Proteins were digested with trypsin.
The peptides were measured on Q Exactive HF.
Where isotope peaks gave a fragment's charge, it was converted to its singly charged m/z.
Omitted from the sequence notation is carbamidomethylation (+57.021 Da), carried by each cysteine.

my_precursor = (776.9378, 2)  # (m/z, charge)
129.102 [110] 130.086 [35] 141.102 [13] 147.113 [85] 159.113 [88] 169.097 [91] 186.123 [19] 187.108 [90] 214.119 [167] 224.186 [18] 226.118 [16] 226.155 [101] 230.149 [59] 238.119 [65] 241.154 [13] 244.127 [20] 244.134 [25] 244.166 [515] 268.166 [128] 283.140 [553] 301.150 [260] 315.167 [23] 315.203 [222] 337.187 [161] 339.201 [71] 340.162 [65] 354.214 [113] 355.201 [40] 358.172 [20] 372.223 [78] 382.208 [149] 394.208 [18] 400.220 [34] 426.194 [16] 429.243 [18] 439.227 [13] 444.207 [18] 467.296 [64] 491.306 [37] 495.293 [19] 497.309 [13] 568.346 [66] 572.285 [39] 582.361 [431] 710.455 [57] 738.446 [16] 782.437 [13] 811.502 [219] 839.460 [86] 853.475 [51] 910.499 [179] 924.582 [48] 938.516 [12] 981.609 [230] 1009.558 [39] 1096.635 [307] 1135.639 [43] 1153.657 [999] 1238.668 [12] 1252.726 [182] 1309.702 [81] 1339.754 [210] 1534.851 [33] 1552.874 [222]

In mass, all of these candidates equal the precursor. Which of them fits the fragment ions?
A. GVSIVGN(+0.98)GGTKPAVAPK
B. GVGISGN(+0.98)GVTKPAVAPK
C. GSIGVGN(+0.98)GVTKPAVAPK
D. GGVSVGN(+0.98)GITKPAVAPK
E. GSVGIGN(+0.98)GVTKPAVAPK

Answer: D

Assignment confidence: firm, 99%
Assigned peaks: y1 147.113, y2 244.166, y3 315.203, y6 582.361, y7 710.455, y8 811.502, y9 924.582, y10 981.609, y10++ 491.306, y11 1096.635, y12 1153.657, y13 1252.726, y14 1339.754, b3 214.119, b4 301.150, b5 400.220, b14 1238.668, b15 1309.702, y1-H2O 129.102, y1-NH3 130.086, y2-H2O 226.155, y12-H2O 1135.639, b4-H2O 283.140, b5-H2O 382.208, b6-H2O 439.227, a3 186.123, a5 372.223, precursor 1552.874, int. PA-CO 141.102, int. VS-CO 159.113, int. PA 169.097, int. VS 187.108, int. GVS-H2O 226.118, int. TK 230.149, int. GVS 244.127, int. PAV 268.166, int. PAVA 339.201